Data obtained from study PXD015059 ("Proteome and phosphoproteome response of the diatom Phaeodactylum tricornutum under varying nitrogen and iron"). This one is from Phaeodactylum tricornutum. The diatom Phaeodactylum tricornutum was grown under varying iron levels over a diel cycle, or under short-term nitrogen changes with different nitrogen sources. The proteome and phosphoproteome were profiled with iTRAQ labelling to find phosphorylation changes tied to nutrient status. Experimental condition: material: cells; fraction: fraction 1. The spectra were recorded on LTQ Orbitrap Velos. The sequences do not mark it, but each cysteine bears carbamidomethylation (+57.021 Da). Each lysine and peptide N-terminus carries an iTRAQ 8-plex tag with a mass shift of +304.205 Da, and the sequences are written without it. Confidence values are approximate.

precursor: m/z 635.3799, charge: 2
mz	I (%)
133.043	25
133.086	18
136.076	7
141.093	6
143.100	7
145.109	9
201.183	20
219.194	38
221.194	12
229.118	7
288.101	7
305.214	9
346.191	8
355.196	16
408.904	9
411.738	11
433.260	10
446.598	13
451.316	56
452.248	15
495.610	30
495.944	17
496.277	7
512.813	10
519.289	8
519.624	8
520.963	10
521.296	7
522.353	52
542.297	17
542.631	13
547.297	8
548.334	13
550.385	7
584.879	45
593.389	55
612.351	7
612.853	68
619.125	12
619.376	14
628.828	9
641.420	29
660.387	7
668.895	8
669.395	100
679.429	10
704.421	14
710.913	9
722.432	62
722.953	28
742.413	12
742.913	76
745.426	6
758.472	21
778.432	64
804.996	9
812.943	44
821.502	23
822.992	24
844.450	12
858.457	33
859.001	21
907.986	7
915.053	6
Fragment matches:
ion	m/z
y1	451.32
y2	522.35
y3	593.39
y4	722.43
b3	548.33
y4-H2O	704.42
intact tag	305.21
Match: AATEAAK
How sure: 99%
Monoisotopic mass: 1268.7550 Da; Share of listed intensity explained: 19%; Backbone bonds with an ion: 4 of 6